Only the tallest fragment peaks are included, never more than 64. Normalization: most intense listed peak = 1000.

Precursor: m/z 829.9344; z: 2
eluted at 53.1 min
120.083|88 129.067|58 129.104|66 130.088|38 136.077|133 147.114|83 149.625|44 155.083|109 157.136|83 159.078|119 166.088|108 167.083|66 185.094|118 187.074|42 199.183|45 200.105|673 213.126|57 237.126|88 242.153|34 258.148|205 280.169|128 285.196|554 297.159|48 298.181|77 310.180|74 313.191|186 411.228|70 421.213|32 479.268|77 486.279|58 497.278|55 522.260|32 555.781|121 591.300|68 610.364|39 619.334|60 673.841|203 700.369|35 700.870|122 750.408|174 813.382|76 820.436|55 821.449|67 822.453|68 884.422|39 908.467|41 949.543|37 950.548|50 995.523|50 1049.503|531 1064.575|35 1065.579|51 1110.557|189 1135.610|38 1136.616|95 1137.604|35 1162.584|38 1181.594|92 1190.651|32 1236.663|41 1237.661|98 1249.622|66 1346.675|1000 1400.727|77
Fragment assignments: imm F = 120.083 | b2 = 129.067 | DA-CO internal = 159.078 | y1 = 166.088 | PS-H2O internal = 167.083 | PS internal = 185.094 | DA internal = 187.074 | b3 = 200.105 | y2 = 237.126 | GAI internal = 242.153 | IPS-H2O internal = 280.169 | a4 = 285.196 | IPS internal = 298.181 | b4 = 313.191 | b6-H2O = 479.268 | b6 = 497.278 | b7 = 610.364 | y12++ = 673.841 | y9 = 1049.503 | y10 = 1162.584 | y11 = 1249.622 | y12 = 1346.675
Suggested sequence: AGAIPSIPTRDEVDAF - 0.99
Calculated mass: 1657.8312 Da
Precursor mass error: +13.9 ppm
Explained intensity: 59%
Backbone bonds with an ion: 8 of 15
Measured neutral mass: 1657.854 Da
Residues the ladder does not order: A1-G2, P8-D14

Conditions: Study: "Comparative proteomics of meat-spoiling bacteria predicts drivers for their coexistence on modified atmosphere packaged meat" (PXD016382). Recorded for this sample: material: bacterial cells; medium: meat simulation medium; time: exponential growth phase. enzyme=trypsin. Tandem mass spectra were obtained on Q Exactive HF-X by means of HCD fragmentation.